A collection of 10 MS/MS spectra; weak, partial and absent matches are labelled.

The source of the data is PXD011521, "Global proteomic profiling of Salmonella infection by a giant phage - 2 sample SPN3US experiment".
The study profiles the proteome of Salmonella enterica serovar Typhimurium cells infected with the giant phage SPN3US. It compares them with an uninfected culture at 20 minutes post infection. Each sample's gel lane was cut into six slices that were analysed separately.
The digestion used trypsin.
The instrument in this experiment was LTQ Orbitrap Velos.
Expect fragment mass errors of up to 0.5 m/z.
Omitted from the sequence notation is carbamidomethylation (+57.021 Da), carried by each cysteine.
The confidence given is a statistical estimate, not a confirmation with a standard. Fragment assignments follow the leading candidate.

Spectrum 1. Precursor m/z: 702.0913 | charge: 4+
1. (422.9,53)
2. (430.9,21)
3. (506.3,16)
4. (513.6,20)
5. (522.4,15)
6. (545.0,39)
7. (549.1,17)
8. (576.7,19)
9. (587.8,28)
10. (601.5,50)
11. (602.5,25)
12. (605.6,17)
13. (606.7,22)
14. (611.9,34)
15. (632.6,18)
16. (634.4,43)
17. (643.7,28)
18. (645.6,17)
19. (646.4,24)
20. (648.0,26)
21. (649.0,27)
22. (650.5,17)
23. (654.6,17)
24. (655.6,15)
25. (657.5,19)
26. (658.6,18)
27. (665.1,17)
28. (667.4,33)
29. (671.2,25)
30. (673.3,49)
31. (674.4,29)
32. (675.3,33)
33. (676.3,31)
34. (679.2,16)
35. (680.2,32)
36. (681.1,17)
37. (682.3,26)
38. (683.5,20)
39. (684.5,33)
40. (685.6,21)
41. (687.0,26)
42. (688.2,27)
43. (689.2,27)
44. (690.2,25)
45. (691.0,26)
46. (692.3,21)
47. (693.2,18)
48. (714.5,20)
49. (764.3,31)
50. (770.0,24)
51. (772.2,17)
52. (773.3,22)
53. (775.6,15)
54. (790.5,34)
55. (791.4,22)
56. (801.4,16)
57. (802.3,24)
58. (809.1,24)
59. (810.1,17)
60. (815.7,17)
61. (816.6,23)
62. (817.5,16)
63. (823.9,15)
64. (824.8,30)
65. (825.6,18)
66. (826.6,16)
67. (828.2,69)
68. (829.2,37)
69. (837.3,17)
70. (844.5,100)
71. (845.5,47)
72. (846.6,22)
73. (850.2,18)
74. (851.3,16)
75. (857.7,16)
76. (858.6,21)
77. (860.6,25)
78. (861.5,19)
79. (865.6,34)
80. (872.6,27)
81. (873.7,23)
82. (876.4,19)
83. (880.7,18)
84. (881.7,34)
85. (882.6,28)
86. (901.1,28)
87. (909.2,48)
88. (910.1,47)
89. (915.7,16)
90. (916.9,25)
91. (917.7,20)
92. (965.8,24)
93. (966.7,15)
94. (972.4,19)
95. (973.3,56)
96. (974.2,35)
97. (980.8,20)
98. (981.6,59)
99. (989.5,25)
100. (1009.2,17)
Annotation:
ion	m/z
y4	506.3
y5	634.4
y7	844.5
y8	973.3
b9(2+)	545.0
b12(2+)	775.6
b14(2+)	881.7
b15(3+)	611.9
b16(2+)	981.6
y7 isotope	845.5
y8 isotope	974.2
Interpretation: DHLLDELDHNW(+31.99)EVLAEPIQTVMR, probability 85%; something unlisted, probability 15%
Calculated monoisotopic mass: 2804.3439 Da
Error: -2.8 ppm
Cleavages seen: 7 of 22
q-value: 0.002
Measured neutral mass: 2804.336 Da

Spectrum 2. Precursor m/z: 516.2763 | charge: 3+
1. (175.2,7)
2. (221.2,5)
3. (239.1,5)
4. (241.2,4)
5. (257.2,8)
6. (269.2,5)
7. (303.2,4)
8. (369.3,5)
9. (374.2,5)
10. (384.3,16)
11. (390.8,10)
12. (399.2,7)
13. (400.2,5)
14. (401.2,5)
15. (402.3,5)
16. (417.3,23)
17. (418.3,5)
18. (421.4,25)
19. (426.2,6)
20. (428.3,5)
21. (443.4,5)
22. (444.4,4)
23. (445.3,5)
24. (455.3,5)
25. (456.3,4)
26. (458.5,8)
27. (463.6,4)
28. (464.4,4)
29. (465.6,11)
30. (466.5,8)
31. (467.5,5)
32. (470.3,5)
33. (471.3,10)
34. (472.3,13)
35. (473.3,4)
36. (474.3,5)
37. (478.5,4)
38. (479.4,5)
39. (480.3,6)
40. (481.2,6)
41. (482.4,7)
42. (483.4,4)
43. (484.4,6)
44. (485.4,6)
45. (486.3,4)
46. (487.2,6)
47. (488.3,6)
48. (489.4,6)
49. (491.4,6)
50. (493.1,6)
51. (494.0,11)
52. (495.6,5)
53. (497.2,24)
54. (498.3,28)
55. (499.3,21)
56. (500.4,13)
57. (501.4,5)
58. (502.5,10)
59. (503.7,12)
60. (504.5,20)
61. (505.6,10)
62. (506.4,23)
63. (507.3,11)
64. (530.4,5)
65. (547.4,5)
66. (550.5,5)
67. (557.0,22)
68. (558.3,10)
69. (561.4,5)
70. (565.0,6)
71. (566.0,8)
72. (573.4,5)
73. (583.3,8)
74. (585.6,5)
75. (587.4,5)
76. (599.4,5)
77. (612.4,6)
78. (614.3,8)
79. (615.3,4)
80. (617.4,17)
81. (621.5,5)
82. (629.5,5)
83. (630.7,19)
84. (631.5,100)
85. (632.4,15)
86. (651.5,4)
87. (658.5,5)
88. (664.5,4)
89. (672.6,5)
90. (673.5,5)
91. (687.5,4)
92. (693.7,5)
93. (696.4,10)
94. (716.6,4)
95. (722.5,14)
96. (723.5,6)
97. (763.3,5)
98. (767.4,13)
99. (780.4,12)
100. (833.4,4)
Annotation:
ion	m/z
y1	175.2
y2	303.2
y3	417.3
y5	617.4
y6	780.4
y6(2+)	390.8
b2	269.2
b4	455.3
b6	583.3
b8	767.4
y5-18	599.4
b11-18(2+)	557.0
a2	241.2
b3 or b8(2+)	384.3
y4-18 or a5	498.3
b7 or y13(2+)	696.4
y3 isotope	418.3
Interpretation: (+42.01)-LLDAAGIAYTVNQR, probability 85%; something unlisted, probability 15%
Calculated monoisotopic mass: 1545.8151 Da
Error: -5.2 ppm
Cleavages seen: 8 of 13
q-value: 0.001
Measured neutral mass: 1545.807 Da

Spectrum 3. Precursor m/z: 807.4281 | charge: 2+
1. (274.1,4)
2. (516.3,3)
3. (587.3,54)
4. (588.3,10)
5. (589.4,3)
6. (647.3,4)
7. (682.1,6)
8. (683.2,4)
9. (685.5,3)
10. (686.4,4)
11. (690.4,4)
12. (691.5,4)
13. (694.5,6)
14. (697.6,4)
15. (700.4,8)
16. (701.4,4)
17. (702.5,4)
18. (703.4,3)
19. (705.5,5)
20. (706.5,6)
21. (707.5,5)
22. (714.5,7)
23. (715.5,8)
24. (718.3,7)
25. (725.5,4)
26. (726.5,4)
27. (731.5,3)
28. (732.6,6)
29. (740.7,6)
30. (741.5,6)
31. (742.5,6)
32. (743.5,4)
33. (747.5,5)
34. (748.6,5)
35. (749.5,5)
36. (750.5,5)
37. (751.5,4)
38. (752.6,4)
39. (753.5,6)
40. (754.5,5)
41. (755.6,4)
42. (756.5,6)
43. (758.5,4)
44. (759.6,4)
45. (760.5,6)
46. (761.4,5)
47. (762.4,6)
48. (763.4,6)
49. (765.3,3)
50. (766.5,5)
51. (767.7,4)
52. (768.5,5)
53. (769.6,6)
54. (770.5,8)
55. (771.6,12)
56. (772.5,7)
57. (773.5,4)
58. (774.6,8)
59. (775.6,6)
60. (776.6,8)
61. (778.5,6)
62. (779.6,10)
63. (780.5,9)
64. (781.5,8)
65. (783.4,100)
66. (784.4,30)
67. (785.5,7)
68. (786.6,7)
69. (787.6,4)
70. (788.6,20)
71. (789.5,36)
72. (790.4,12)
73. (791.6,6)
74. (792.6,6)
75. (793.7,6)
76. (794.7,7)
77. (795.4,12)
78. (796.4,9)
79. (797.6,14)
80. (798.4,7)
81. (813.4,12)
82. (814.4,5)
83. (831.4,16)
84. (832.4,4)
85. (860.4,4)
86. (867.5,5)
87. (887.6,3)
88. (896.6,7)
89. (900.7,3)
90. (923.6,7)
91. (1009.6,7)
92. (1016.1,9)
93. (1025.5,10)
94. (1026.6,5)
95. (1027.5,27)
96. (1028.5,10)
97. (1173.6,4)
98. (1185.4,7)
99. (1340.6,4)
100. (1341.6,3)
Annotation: no assignments
Interpretation: no reliable match
Measured neutral mass: 1612.842 Da

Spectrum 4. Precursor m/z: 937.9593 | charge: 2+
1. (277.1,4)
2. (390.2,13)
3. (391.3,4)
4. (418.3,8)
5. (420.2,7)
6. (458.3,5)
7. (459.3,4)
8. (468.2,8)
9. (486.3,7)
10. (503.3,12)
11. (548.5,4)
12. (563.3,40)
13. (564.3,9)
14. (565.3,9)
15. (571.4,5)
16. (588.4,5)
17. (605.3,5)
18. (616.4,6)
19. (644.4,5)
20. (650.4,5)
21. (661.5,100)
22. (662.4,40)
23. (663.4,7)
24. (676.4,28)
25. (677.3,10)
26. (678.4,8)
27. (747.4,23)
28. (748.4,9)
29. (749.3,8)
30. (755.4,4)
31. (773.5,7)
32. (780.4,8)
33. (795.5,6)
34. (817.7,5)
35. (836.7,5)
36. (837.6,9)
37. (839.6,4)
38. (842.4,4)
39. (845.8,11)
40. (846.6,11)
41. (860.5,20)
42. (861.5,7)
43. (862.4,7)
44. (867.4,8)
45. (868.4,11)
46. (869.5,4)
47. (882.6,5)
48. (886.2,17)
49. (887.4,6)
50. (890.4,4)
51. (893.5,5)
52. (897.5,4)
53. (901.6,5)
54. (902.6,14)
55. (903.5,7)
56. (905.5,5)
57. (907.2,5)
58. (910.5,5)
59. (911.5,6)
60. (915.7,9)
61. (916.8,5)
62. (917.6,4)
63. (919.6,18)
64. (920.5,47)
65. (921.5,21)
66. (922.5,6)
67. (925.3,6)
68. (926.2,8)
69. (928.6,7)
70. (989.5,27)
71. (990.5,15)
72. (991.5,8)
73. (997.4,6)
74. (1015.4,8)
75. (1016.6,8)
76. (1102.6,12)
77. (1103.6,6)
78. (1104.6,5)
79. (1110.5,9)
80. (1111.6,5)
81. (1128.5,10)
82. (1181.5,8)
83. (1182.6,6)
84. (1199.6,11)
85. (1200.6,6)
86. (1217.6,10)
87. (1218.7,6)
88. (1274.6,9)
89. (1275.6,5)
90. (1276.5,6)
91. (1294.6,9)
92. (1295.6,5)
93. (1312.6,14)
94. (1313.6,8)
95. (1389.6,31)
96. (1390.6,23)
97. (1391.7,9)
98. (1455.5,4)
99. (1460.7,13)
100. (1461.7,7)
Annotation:
ion	m/z
y7	862.4
y11	1276.5
y15(2+)	845.8
y16(2+)	902.6
y3-18	418.3
b9-17	867.4
a6	571.4
Interpretation: ALVEAN(+0.98)GDIELAIENM(+15.99)R, probability 90%
Calculated monoisotopic mass: 1873.9091 Da
Error: -2.7 ppm
Cleavages seen: 4 of 16
Measured neutral mass: 1873.904 Da

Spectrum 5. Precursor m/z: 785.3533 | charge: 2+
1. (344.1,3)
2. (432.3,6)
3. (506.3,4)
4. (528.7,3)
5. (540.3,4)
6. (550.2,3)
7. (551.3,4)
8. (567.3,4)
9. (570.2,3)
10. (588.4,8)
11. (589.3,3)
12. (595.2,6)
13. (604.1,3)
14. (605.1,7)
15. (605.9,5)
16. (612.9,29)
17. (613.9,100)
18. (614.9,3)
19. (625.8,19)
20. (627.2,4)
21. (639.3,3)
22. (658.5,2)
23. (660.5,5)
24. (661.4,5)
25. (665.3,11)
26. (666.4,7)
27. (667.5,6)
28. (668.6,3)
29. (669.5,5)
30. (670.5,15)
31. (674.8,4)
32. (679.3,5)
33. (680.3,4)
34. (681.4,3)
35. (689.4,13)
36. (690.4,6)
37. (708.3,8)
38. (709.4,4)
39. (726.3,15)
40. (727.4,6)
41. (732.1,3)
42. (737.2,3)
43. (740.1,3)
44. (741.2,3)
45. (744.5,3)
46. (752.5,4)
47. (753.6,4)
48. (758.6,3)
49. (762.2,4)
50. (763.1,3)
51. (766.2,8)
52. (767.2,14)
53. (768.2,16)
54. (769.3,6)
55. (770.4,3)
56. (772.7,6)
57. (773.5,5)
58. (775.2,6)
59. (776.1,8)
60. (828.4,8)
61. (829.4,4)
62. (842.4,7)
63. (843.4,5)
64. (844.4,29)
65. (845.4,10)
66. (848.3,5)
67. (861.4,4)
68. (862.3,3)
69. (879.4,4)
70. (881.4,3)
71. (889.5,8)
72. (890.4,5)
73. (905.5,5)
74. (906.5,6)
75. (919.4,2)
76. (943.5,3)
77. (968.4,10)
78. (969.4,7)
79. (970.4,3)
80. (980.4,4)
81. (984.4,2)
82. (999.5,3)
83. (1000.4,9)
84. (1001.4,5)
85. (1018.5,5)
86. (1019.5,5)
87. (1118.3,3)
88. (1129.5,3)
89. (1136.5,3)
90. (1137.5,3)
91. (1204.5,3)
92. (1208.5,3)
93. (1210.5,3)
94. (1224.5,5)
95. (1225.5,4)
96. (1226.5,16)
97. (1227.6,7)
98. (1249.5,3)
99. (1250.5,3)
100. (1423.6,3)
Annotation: no assignments
Interpretation: no peptide assigned
Measured neutral mass: 1568.692 Da

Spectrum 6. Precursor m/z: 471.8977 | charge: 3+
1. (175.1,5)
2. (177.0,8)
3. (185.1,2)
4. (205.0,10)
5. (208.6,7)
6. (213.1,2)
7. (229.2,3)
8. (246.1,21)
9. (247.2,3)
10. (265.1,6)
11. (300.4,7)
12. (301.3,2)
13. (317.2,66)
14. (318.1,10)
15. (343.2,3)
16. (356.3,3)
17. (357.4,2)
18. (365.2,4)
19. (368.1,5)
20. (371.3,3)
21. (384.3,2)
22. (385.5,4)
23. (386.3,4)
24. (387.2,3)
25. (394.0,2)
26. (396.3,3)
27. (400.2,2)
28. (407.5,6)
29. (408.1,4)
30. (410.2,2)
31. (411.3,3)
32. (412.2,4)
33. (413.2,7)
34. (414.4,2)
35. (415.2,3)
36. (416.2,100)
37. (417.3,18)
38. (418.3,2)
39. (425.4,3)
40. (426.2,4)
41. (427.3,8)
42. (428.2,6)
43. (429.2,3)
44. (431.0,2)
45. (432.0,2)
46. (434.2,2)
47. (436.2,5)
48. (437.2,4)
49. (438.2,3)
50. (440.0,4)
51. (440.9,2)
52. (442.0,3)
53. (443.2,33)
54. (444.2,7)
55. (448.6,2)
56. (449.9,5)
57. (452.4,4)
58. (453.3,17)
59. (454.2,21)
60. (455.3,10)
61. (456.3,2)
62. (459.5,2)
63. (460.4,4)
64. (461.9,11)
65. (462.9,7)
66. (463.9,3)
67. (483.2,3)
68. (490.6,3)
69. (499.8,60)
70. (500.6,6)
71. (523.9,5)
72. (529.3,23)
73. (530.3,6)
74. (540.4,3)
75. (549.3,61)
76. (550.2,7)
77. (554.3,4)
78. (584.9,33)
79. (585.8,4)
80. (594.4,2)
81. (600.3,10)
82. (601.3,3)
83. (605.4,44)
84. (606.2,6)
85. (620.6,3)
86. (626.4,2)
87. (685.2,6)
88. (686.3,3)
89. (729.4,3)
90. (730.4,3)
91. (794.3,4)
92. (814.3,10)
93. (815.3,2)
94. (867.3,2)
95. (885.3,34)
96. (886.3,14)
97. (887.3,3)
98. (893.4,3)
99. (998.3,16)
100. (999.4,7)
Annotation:
ion	m/z
y1	175.1
y2	246.1
y3	317.2
y4	416.2
y5	529.3
y6	600.3
y7	729.4
y7(2+)	365.2
y11(2+)	605.4
b2	205.0
b3	368.1
b4	483.2
b6	685.2
b7	814.3
b8	885.3
b8(2+)	443.2
b9	998.3
b9(2+)	499.8
b10(2+)	549.3
b11(2+)	584.9
a2	177.0
y4 isotope	417.3
y5 isotope	530.3
y6 isotope	601.3
b6 isotope	686.3
b7 isotope	815.3
b8 isotope	886.3
b9 isotope	999.4
Interpretation: GFYDAMQ(+0.98)ALVAAR, probability 99%
Calculated monoisotopic mass: 1412.6758 Da
Error: -3.2 ppm
Cleavages seen: 10 of 12
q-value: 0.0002
Measured neutral mass: 1412.671 Da

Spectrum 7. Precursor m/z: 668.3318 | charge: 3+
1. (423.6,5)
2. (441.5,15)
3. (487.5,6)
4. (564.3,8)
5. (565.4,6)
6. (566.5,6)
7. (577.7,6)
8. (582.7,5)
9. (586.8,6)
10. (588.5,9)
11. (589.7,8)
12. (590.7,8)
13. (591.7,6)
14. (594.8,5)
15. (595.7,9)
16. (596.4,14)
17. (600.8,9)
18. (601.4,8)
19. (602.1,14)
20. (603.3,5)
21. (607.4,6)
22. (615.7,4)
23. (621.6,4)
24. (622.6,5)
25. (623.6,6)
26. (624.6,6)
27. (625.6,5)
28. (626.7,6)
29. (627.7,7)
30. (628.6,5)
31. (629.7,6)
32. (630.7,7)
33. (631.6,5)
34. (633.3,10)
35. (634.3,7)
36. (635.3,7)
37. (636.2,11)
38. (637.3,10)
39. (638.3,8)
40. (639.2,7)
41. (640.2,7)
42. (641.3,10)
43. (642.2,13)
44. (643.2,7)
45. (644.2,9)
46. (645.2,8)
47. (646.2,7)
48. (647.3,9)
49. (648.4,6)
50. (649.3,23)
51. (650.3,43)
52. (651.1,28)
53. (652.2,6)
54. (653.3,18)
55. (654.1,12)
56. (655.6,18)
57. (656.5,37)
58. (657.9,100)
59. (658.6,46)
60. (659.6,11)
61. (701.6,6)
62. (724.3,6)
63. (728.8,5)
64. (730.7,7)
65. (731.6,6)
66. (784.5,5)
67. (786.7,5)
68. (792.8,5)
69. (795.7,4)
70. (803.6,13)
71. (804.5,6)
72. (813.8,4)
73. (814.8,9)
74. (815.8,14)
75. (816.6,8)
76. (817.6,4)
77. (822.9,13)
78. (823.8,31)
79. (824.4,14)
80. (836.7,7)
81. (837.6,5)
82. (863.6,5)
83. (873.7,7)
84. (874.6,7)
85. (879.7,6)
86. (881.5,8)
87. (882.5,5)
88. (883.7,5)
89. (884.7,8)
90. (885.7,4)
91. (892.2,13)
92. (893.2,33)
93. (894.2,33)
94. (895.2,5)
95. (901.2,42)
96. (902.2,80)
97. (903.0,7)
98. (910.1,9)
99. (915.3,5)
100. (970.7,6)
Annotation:
ion	m/z
y5	588.5
y7	803.6
y11(2+)	650.3
y14(2+)	823.8
y16(2+)	902.2
b11(2+)	600.8
b12(2+)	644.2
b15(2+)	822.9
y7 isotope	804.5
Interpretation: SIGVGQYQH(+15.99)DVSQTQLAR, probability 45%; something unlisted, probability 55%
Measured neutral mass: 2001.974 Da

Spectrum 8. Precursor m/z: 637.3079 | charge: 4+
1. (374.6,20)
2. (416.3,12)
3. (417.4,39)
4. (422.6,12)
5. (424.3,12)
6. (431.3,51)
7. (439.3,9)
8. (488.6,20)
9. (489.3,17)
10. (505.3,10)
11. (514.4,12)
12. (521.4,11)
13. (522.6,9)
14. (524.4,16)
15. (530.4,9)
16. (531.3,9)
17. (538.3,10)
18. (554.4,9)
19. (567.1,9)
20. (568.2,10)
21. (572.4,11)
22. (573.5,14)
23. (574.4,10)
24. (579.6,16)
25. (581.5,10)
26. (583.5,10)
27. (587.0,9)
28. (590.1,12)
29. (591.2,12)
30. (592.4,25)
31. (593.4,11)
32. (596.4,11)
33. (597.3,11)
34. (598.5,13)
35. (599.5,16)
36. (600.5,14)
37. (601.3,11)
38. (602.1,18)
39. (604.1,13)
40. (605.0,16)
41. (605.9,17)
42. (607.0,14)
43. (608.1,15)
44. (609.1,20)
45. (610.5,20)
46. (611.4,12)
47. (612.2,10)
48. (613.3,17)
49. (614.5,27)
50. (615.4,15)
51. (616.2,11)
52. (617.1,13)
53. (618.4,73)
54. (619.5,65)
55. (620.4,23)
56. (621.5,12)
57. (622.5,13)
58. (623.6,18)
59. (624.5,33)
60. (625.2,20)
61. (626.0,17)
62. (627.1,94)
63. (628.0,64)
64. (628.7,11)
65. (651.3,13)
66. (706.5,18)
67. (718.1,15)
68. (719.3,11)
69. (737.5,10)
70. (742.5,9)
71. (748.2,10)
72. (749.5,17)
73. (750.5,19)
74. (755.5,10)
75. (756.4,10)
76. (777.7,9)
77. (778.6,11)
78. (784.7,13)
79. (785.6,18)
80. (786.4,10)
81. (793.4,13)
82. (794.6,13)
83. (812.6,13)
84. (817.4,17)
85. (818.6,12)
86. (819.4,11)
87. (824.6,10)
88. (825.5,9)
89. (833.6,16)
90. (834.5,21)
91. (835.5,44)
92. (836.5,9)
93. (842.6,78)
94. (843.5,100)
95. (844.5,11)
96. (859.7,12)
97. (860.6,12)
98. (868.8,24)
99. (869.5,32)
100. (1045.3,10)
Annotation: no assignments
Interpretation: unknown
Measured neutral mass: 2545.202 Da

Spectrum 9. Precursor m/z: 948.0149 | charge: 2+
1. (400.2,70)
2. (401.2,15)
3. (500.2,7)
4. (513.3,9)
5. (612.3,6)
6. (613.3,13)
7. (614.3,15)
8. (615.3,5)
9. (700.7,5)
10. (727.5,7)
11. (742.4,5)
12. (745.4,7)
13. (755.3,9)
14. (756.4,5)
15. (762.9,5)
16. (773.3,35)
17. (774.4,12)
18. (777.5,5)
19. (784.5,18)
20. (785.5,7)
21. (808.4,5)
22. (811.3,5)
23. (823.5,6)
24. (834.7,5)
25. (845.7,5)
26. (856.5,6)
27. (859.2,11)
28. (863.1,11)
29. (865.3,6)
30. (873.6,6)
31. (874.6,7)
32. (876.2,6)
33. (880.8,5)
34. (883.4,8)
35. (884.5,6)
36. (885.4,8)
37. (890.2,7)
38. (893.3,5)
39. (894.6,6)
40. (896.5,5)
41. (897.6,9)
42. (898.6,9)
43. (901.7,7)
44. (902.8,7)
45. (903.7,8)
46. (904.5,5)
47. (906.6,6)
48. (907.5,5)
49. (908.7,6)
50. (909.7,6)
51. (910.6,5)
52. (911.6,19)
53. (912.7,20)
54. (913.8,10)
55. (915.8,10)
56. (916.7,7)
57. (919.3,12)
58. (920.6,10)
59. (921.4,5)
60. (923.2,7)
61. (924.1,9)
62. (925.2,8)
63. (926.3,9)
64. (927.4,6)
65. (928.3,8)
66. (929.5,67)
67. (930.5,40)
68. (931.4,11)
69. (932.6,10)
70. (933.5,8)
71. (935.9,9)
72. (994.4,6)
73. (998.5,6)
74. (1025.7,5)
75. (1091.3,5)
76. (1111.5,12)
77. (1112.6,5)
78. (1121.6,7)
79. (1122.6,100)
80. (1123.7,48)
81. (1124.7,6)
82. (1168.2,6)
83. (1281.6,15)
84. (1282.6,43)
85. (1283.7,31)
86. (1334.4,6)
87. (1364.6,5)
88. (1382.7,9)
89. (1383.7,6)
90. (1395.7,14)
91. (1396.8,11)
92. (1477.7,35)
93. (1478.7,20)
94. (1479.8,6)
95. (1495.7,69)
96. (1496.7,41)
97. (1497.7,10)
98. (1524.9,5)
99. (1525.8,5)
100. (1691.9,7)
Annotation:
ion	m/z
y4	400.2
y5	513.3
y6	614.3
y7	727.5
y8	784.5
y9	897.6
y10	1025.7
y11	1122.6
y12	1282.6
y13	1395.7
y14	1524.9
y14(2+)	762.9
y16(2+)	863.1
y17(2+)	912.7
b5	500.2
b6	613.3
b7	773.3
b9	998.5
b10	1111.5
b12	1281.6
b13	1382.7
b14	1495.7
b16	1691.9
b7-18	755.3
b13-18	1364.6
b14-18	1477.7
y4 isotope	401.2
y6 isotope	615.3
b7-18 isotope	756.4
b7 isotope	774.4
y8 isotope	785.5
b10 isotope	1112.6
y11 isotope	1123.7
y12 isotope	1283.7
b13 isotope	1383.7
y13 isotope	1396.8
b14 isotope	1496.7
y14 isotope	1525.8
Interpretation: AVGE(+14.02)ELCPQLGLTIPVGK, probability 75%; AVGEE(+14.02)LCPQLGLTIPVGK, probability 10%
Measured neutral mass: 1894.015 Da

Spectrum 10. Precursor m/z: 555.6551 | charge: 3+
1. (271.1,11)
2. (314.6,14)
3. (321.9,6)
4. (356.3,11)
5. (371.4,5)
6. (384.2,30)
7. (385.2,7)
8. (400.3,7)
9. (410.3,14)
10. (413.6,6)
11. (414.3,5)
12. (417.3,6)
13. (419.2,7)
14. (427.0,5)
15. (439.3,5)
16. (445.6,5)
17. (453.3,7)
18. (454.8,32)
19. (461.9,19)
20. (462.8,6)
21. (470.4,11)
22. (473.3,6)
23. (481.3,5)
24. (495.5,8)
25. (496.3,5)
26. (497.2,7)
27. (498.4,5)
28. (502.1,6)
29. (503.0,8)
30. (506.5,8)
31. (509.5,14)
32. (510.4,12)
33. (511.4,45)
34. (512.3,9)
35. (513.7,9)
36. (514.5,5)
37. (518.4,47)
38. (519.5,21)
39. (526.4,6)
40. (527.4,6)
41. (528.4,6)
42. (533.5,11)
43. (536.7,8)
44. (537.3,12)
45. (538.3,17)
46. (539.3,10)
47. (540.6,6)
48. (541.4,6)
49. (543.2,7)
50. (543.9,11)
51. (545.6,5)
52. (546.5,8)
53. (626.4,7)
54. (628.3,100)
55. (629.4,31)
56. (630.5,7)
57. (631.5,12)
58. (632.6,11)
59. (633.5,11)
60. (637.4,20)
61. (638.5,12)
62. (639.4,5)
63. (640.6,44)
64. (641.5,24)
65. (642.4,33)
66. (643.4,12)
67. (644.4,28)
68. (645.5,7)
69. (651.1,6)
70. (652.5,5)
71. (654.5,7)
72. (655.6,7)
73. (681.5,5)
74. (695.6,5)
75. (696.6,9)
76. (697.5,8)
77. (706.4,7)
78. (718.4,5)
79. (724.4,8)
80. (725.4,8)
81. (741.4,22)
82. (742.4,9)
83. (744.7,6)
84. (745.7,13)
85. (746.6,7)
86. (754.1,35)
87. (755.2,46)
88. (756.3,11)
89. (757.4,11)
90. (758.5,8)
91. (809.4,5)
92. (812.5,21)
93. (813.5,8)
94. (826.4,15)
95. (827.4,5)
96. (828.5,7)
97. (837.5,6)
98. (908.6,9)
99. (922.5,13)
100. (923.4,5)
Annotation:
ion	m/z
y6	644.4
y8	828.5
y15(2+)	755.2
b3	271.1
b4	384.2
b5	481.3
b6	538.3
b7	637.4
b8	724.4
b9	837.5
b10	908.6
b10(2+)	454.8
b11(2+)	511.4
b9-18(2+)	410.3
b4 isotope	385.2
y6 isotope	645.5
Interpretation: GVNLPGVSIALP(+15.99)ALAEK, probability 50%; GVNLP(+15.99)GVSIALPALAEK, probability 5%; something unlisted, probability 45%
Measured neutral mass: 1663.943 Da